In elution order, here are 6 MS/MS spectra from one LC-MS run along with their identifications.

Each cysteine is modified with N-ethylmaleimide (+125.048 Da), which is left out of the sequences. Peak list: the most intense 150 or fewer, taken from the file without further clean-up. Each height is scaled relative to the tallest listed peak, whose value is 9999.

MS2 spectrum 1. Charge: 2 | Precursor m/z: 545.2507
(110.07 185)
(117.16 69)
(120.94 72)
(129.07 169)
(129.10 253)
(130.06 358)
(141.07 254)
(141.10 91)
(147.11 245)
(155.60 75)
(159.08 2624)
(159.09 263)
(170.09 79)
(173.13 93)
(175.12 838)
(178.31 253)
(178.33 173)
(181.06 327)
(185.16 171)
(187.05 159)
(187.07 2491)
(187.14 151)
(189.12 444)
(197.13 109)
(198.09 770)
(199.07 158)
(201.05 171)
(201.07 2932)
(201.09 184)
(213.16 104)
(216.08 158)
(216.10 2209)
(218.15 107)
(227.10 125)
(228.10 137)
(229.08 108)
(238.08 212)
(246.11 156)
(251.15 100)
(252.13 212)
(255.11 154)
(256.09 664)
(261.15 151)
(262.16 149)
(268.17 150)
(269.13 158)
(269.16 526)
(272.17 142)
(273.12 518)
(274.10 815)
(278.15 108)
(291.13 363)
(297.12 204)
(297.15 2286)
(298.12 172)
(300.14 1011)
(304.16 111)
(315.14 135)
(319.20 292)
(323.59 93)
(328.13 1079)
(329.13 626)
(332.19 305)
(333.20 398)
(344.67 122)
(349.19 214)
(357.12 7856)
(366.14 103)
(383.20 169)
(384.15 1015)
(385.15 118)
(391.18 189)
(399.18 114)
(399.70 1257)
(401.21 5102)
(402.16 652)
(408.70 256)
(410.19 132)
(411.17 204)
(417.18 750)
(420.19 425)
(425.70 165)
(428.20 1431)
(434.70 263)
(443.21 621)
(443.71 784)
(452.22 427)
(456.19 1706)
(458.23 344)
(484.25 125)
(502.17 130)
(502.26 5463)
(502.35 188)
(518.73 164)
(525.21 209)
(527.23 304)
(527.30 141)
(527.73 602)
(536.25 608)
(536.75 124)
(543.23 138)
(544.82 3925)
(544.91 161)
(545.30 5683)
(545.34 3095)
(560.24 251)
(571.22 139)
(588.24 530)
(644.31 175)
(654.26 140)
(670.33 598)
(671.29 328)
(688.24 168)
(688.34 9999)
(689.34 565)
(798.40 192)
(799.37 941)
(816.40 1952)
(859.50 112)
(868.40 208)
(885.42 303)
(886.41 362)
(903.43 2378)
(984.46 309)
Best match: DASQWTPER
Conf.: 0.99
Calculated mass: 1088.4887 Da
Precursor error: -1.7 ppm
Explained intensity: 49%
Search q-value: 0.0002
What each peak is: 688.34: y5 | 502.26: y4 | 401.21: y3 | 159.08: a2 | 187.07: b2 | 903.43: y7 | 216.10: internal-SQ | 816.40: y6 | 399.70: y6-18(2+) | 384.15: b4-18 | 799.37: y6-17 | 175.12: y1 | 274.10: b3 | 443.71: y7-17(2+) | 198.09: internal-SQ-18 | 256.09: b3-18 | 402.16: b4 | 443.21: y7-18(2+) | 536.25: precursor-18(2+) | 670.33: y5-18 | 588.24: b5 | 452.22: y7(2+) | 886.41: y7-17 | 671.29: b6-18 | 885.42: y7-18 | 159.09: immonium W | 408.70: y6(2+) | 798.40: y6-18 | 383.20: y3-18 | 246.11: a3 | 571.22: b5-17 | 484.25: y4-18 | 227.10: internal-PE | 536.75: precursor-18(2+) M+1 | 344.67: y5(2+) | 385.15: b4-18 M+1 | 304.16: y2

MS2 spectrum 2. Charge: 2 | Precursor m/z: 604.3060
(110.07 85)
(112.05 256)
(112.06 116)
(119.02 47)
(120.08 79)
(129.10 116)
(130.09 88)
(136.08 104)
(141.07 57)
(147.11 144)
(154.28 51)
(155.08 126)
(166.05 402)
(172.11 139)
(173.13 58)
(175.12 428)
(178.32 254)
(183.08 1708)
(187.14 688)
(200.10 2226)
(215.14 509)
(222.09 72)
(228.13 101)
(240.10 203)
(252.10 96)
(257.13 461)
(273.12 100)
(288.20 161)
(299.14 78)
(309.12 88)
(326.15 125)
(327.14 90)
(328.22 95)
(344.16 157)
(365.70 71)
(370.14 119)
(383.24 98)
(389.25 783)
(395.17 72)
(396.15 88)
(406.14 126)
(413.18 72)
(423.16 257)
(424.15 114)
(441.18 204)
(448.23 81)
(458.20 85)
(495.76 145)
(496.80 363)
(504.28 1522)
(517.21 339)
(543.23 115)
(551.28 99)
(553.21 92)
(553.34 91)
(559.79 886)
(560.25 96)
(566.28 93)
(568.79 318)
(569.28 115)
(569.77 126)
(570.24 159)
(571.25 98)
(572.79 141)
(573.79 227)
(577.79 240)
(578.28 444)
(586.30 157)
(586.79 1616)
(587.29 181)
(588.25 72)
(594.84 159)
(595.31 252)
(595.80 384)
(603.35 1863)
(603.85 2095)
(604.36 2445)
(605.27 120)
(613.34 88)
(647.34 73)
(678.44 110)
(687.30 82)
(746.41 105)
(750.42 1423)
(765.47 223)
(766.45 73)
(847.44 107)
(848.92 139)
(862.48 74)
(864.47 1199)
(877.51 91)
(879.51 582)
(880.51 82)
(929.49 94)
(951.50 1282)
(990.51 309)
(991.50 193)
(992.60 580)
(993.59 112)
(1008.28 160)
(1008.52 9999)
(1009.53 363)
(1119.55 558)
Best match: AQGSNFVDTLR
Conf.: 0.99
Calculated mass: 1206.5993 Da
Precursor error: -1.5 ppm
Explained intensity: 61%
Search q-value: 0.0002
What each peak is: 1008.52: y9 | 200.10: b2 | 183.08: b2-17 | 504.28: y4 | 750.42: y6 | 951.50: y8 | 864.47: y7 | 559.79: y10-18(2+) | 389.25: y3 | 187.14: internal-TL-28 | 1119.55: y10-17 | 215.14: internal-TL | 257.13: b3 | 175.12: y1 | 595.80: precursor-17(2+) | 1009.53: y9 M+1 | 568.79: y10(2+) | 990.51: y9-18 | 595.31: precursor-18(2+) | 441.18: b5-17 | 240.10: b3-17 | 991.50: y9-17 | 288.20: y2 | 344.16: b4 | 495.76: y9-18(2+) | 172.11: a2 | 326.15: b4-18 | 847.44: y7-17 | 273.12: internal-QGS | 327.14: b4-17 | 458.20: b5 | 687.30: b7-17 | 120.08: immonium F | 588.25: b6-17

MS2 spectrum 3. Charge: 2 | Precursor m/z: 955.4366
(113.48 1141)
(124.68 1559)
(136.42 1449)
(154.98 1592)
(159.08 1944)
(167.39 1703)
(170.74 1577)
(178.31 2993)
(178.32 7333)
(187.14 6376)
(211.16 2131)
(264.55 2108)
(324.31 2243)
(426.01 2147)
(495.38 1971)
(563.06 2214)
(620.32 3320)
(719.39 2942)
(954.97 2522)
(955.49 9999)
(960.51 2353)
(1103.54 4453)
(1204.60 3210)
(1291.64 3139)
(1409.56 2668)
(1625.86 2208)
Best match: TLSSDDSTGCVVLTGSDK
Conf.: 0.90
Calculated mass: 1908.8623 Da
Precursor error: -1.9 ppm
Explained intensity: 30%
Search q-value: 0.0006
Taxon: Rhodotorula toruloides
What each peak is: 187.14: a2 | 1103.54: y10 | 620.32: y6 | 1204.60: y11 | 1291.64: y12 | 719.39: y7

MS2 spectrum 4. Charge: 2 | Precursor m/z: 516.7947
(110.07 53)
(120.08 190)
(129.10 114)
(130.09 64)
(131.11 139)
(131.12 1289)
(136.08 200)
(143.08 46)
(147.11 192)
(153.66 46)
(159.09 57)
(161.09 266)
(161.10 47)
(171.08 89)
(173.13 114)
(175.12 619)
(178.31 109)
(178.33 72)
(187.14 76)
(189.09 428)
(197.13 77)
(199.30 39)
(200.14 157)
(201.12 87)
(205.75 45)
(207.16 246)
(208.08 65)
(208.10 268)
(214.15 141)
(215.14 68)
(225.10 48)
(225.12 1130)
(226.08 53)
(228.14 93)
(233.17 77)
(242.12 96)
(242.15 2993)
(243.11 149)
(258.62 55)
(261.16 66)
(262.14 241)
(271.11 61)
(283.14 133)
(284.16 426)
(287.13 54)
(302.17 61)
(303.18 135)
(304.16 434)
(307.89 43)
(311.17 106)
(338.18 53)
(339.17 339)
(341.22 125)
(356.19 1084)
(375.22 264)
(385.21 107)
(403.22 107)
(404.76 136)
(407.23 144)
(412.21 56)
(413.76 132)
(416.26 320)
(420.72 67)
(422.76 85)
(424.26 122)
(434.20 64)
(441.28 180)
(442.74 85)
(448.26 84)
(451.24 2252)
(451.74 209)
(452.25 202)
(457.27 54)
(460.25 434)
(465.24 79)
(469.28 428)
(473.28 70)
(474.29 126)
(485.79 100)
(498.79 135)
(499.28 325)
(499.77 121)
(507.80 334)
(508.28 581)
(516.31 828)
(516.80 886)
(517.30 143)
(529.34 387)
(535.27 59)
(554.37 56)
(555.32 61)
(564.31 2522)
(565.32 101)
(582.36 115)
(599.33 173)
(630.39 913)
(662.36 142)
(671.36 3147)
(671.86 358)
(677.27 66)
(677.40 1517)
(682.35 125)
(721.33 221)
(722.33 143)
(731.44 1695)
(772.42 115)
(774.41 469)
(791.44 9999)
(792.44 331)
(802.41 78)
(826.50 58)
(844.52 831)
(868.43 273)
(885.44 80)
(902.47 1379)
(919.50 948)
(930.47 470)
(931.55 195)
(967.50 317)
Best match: LQNLLFER
Conf.: 0.99
Calculated mass: 1031.5764 Da
Precursor error: -1.5 ppm
Explained intensity: 56%
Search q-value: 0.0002
What each peak is: 791.44: y6 | 242.15: b2 | 564.31: y4 | 677.40: y5 | 902.47: y7-17 | 225.12: b2-17 | 356.19: b3 | 919.50: y7 | 516.80: precursor(2+) | 175.12: y1 | 508.28: precursor-17(2+) | 774.41: y6-17 | 304.16: y2 | 460.25: y7(2+) | 469.28: b4 | 339.17: b3-17 | 792.44: y6 M+1 | 452.25: b4-17 | 120.08: immonium F | 441.28: a4 | 200.14: internal-NL-28 | 243.11: internal-QN | 517.30: precursor(2+) M+1 | 214.15: a2 | 341.22: internal-NLL | 582.36: b5 | 228.14: internal-NL | 233.17: internal-LF-28 | 261.16: internal-LF | 434.20: y3-17 | 554.37: a5 | 287.13: y2-17 | 338.18: b3-18

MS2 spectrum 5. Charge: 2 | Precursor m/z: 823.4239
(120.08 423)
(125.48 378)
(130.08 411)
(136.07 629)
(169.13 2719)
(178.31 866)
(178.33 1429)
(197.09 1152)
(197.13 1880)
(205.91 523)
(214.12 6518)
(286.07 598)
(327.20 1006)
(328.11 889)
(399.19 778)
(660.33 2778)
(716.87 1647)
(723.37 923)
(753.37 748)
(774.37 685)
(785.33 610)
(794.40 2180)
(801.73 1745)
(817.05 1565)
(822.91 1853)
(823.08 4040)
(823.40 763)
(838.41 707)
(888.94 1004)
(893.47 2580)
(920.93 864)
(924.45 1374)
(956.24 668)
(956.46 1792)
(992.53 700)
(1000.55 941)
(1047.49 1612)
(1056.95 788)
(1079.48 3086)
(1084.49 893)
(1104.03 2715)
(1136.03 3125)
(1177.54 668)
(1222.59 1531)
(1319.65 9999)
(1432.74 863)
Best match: VNLPDDVVAEQATFK
Conf.: 0.99
Calculated mass: 1644.8359 Da
Precursor error: -1.6 ppm
Explained intensity: 45%
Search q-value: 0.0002
What each peak is: 1319.65: y12 | 214.12: b2 | 660.33: y12(2+) | 893.47: y8 | 794.40: y7 | 716.87: y13(2+) | 1222.59: y11 | 197.09: b2-17 | 327.20: b3 | 723.37: y6 | 328.11: internal-PDD | 1432.74: y13 | 753.37: b7 | 992.53: y9 | 120.08: immonium F | 130.08: y1-17

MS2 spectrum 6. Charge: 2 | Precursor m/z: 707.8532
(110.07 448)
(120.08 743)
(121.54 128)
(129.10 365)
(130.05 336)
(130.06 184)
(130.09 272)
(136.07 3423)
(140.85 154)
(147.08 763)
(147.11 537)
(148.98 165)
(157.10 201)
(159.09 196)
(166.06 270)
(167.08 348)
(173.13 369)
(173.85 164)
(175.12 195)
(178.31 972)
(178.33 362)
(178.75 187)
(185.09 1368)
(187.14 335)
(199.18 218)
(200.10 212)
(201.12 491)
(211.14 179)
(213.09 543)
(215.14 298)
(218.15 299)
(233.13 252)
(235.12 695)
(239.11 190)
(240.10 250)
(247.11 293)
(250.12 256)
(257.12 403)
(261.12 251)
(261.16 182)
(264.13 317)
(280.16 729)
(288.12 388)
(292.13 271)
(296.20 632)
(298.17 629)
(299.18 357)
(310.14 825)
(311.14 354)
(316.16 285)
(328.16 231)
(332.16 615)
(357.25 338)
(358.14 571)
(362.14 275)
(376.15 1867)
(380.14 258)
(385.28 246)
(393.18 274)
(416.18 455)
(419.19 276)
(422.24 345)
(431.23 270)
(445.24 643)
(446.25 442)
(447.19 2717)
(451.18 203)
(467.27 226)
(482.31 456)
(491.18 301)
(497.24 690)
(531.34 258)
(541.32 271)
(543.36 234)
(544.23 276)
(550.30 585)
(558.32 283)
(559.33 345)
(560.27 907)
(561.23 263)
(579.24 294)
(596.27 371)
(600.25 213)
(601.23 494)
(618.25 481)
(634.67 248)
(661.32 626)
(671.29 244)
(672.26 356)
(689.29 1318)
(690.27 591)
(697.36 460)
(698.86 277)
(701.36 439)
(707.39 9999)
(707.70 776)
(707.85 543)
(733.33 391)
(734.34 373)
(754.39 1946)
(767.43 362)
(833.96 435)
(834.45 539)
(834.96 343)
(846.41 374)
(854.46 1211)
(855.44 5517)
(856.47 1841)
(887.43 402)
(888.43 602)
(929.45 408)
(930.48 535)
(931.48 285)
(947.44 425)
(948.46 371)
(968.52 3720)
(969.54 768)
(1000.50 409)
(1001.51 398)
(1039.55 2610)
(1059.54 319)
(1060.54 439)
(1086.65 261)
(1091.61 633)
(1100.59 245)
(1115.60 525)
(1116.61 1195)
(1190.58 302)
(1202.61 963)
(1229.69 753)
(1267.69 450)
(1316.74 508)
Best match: DPYALTGFGAGFAK
Conf.: 0.99
Calculated mass: 1413.6929 Da
Precursor error: -0.7 ppm
Explained intensity: 40%
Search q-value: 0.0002
What each peak is: 855.44: y9 | 968.52: y10 | 136.07: immonium Y | 447.19: b4 | 1039.55: y11 | 754.39: y8 | 376.15: b3 | 185.09: a2 | 1202.61: y12 | 560.27: b5 | 120.08: immonium F | 445.24: internal-PYAL | 661.32: b6 | 332.16: internal-PYA | 550.30: y6 | 358.14: b3-18 | 213.09: b2 | 707.85: precursor(2+) | 147.11: y1 | 201.12: y2-17 | 697.36: y7 | 129.10: y1-18 | 422.24: y4 | 187.14: internal-LT-28 | 218.15: y2 | 215.14: internal-LT | 698.86: precursor-18(2+) | 419.19: a4 | 130.09: y1-17 | 233.13: internal-PY-28 | 261.12: internal-PY

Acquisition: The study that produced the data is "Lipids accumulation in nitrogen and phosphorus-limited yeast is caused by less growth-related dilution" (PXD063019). The study covers Yarrowia lipolytica and Rhodotorula toruloides. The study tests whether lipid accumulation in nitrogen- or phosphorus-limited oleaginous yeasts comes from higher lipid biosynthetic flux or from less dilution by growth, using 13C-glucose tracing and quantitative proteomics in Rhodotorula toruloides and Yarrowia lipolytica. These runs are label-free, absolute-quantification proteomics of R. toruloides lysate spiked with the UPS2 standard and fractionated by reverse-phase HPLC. Recorded for this sample: strain: IFO0880; material: cells; method: label-free data-dependent acquisition, Orbitrap Fusion Lumos. enzyme=trypsin. Peptides were fragmented with HCD.